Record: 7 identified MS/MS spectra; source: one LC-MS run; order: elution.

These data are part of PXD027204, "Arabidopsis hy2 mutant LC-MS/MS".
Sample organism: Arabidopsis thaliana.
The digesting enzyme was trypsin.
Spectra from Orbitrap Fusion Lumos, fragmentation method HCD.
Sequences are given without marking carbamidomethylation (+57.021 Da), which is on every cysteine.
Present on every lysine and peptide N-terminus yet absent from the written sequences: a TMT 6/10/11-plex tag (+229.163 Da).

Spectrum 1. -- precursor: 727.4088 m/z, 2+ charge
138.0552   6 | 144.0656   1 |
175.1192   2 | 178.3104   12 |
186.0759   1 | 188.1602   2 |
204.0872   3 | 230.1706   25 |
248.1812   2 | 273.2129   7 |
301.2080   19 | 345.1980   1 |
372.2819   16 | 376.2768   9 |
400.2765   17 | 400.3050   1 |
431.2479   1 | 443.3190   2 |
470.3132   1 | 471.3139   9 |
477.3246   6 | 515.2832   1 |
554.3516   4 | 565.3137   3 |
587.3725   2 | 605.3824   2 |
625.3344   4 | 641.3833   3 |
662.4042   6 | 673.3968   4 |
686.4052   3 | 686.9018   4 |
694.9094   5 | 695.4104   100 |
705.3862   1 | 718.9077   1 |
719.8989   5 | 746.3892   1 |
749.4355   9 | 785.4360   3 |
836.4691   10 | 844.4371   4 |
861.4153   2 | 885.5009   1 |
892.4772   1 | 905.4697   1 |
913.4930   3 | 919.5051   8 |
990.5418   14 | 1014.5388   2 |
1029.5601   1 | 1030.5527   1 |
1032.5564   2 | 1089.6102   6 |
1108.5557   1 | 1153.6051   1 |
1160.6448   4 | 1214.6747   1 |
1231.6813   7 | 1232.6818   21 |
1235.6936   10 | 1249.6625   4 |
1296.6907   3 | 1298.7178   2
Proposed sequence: AVAM[Oxidation]SSGQTK
Conf.: firm, 99%
PTMs: oxidation on M4
Mass error: +1.3 ppm
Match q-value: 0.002
Order not shown by the fragments: none
Interpreted peaks:
695.41  precursor-CH4SO++
230.17  tag ion
301.21  b1
400.28  b2
372.28  a2
990.54  y8-CH4SO
836.47  y6
376.28  y1
471.31  b3
749.44  y5
919.51  y7-CH4SO
273.21  a1
662.40  y4
1089.61  y9-CH4SO
477.32  y2
554.35  b4-CH4SO
913.49  b8-CH4SO
641.38  b5-CH4SO
785.44  b7-CH4SO
605.38  y3
587.37  y3-H2O
1014.54  b9-CH4SO
443.32  a3
705.39  b5
1153.61  y9

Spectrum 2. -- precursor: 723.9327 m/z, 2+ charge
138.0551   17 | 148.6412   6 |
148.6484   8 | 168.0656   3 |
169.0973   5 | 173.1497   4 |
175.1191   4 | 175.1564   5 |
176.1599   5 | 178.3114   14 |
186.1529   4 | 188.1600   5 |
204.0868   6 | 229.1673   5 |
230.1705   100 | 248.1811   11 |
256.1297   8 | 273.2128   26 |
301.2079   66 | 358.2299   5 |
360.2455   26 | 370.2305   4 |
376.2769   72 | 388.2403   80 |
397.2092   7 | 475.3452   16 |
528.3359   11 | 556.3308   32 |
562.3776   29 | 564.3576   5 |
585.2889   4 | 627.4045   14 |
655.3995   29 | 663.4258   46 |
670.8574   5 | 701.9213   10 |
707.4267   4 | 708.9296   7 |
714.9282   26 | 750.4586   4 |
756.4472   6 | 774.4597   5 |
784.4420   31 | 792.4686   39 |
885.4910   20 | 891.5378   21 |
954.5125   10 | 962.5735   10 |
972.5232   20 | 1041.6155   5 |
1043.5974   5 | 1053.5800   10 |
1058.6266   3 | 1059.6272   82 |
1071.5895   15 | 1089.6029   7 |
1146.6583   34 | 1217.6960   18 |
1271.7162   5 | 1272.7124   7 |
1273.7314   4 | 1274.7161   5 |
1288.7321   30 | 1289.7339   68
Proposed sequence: ASPAVETSVK
Conf.: firm, 99%
PTMs: only the fixed ones
Mass error: +0.9 ppm
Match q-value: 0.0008
Order not shown by the fragments: none
Interpreted peaks:
230.17  tag ion
1059.63  y8
388.24  b2
376.28  y1
301.21  b1
663.43  y4
792.47  y5
1146.66  y9
556.33  b4
784.44  b6
562.38  y3
655.40  b5
360.25  a2
273.21  a1
714.93  precursor-H2O++
891.54  y6
972.52  b8
885.49  b7
475.35  y2
1071.59  b9
627.40  a5
528.34  a4
1053.58  b9-H2O
962.57  y7
954.51  b8-H2O
256.13  int(SPA)
397.21  int(PAVE)
756.45  a6
1041.62  y8-H2O
1043.60  a9
169.10  int(PA)
774.46  y5-H2O
370.23  b2-H2O
585.29  int(PAVETS)

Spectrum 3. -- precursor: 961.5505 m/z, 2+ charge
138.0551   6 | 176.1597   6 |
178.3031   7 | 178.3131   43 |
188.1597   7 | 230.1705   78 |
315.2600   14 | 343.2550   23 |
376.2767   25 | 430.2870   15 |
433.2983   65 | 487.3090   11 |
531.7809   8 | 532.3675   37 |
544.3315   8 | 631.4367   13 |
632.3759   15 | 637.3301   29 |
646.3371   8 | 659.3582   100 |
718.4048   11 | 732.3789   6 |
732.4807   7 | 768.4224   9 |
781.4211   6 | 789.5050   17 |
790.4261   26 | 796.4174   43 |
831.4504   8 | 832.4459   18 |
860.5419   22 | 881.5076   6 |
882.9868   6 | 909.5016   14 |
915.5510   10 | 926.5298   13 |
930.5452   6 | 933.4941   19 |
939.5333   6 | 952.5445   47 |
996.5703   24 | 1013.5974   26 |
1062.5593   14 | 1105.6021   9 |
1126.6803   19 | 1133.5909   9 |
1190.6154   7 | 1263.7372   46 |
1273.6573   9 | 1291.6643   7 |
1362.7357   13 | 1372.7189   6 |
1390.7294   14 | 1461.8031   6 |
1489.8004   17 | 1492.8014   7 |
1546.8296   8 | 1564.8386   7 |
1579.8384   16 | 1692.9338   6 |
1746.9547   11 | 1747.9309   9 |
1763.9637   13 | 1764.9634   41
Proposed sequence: LSGGDHIH[Oxidation]AGTVVGK
Conf.: good, 90%
PTMs: oxidation on H8
Mass error: +4.0 ppm
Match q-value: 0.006
Order not shown by the fragments: none
Interpreted peaks:
659.36  b5
230.17  tag ion
433.30  y2
952.54  precursor-H2O++
1263.74  y10
796.42  b6
532.37  y3
637.33  b11-H2O++
790.43  y14++
1013.60  y8
376.28  y1
996.57  y8-NH3
343.26  b1
860.54  y7
1126.68  y9
1489.80  b13
789.51  y6
1579.84  y14
632.38  y10++
430.29  b2
1390.73  b12
315.26  a1
1062.56  b8
909.50  b7
631.44  y4
1362.74  a12
718.40  y12++
487.31  b3
1133.59  b9
1273.66  b11-H2O
768.42  a6
1105.60  a9
531.78  b8++
544.33  b4
1546.83  b14
646.34  b11++
1190.62  b10
732.48  y5
1291.66  b11
1492.80  y13
881.51  a7
781.42  y14-H2O++
1372.72  b12-H2O
1461.80  a13

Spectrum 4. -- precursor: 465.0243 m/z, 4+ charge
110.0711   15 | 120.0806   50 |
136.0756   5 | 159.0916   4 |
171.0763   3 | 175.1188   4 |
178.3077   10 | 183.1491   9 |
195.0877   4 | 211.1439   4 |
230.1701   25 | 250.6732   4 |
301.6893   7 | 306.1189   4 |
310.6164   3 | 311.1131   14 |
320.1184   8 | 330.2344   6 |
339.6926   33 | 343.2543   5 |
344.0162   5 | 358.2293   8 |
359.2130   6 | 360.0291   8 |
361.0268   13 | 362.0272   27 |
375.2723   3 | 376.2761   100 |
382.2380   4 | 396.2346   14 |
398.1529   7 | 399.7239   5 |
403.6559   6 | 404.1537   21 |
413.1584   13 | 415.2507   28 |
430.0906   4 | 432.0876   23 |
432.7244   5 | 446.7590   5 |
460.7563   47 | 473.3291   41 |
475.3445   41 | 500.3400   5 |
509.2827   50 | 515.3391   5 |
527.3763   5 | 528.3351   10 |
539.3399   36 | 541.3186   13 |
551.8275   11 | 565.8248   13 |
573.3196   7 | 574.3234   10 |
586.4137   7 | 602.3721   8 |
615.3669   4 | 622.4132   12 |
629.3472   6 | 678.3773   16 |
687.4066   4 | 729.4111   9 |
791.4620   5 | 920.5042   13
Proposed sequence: QGISNFAQGHLPK with an M+2 precursor
Conf.: firm, 99%
PTMs: only the fixed ones
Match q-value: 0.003
Order not shown by the fragments: F6-H10
Interpreted peaks:
376.28  y1
120.08  immonium F
473.33  y2
415.25  b2
230.17  tag ion
110.07  immonium H
528.34  b3
729.41  b5
358.23  b1
586.41  y3
330.23  a1
500.34  a3
382.24  y5-NH3++
615.37  b4

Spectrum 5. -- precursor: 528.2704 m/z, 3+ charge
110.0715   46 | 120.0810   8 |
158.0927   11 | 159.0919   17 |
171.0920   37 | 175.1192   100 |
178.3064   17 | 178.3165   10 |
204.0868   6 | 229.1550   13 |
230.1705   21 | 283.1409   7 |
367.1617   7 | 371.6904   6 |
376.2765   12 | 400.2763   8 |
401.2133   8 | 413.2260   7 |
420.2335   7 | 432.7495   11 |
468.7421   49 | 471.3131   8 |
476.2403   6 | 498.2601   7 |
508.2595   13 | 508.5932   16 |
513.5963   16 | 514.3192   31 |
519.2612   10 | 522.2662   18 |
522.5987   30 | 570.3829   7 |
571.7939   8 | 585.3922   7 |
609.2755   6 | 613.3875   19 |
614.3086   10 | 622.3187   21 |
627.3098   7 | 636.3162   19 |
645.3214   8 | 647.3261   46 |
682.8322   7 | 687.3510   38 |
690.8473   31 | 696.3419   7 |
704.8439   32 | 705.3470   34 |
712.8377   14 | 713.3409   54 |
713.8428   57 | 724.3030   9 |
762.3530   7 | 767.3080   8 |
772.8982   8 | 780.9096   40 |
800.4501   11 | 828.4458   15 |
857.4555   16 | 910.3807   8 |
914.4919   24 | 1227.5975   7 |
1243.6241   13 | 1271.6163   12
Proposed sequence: GLNVWDSFTHR with a sodium ion in place of a proton (+21.982 Da); the site is not settled
Conf.: good, 90%
Interpreted peaks:
175.12  y1
110.07  immonium H
647.33  y5
705.35  b10++ isotope
704.84  b10++
514.32  b3
522.60  precursor-NH3+++
230.17  tag ion
613.39  b4
522.27  precursor-H2O+++
159.09  immonium W
1243.62  a9
1271.62  b9
158.09  y1-NH3
767.31  y6-NH3
120.08  immonium F
400.28  b2
585.39  a4
413.23  y3

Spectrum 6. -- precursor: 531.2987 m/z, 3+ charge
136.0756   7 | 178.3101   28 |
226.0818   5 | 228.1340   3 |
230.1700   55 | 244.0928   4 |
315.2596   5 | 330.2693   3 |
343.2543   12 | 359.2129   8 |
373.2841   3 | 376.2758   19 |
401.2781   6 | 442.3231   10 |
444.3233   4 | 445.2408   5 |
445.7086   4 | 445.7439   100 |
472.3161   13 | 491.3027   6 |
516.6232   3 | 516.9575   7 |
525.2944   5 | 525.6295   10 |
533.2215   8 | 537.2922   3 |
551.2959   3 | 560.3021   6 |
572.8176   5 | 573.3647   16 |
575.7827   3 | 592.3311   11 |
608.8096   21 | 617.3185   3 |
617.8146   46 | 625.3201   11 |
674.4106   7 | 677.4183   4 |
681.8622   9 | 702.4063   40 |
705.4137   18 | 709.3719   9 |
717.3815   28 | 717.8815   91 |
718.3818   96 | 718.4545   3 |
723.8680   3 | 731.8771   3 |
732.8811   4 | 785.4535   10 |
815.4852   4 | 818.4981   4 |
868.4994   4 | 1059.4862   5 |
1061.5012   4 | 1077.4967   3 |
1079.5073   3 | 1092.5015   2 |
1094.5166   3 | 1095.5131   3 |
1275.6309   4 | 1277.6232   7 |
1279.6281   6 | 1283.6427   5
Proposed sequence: IVMELYTDK plus a sodium ion in place of a proton (+21.982 Da), site not determined
Conf.: good, 90%
Interpreted peaks:
445.74  y5++
230.17  tag ion
702.41  b4
376.28  y1
573.36  b3
343.25  b1
625.32  y8++
442.32  b2
525.63  precursor-H2O+++ isotope
674.41  a4
136.08  immonium Y
315.26  a1
525.29  precursor-H2O+++
815.49  b5
575.78  y7++

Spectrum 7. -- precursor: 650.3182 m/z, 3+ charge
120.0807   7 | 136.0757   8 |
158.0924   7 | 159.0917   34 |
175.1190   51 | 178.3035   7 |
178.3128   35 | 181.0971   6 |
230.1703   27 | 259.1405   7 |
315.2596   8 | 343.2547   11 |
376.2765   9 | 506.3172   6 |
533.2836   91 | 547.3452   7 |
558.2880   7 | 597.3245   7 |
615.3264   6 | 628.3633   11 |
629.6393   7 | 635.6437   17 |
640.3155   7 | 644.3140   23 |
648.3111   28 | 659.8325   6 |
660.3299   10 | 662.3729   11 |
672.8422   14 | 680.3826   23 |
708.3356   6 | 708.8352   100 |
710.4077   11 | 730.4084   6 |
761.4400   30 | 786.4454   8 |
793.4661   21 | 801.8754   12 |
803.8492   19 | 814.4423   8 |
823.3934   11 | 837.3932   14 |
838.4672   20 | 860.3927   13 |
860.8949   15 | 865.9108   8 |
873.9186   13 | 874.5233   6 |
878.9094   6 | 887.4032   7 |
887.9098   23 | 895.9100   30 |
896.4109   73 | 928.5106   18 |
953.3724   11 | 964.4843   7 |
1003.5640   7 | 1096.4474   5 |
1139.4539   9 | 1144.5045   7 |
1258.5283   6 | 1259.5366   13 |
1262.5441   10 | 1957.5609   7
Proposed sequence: LYSSLWNADDWATR with a sodium ion in place of a proton (+21.982 Da) (unlocalised)
Conf.: good, 85%
Alternatives: IYSSLWNADDWATR, carrying a sodium ion in place of a proton (+21.982 Da) at an undetermined site, speculative, 5%
I/L variants: identical fragment masses.
Interpreted peaks under the best match:
533.28  y4
175.12  y1
159.09  immonium W
648.31  y5
230.17  tag ion
644.31  precursor-H2O+++
680.38  b4
793.47  b5
803.85  y13++
343.25  b1
953.37  y8-NH3
662.37  b4-H2O
1139.45  y9-NH3
136.08  immonium Y
315.26  a1
259.14  y2-NH3
158.09  y1-NH3
506.32  b2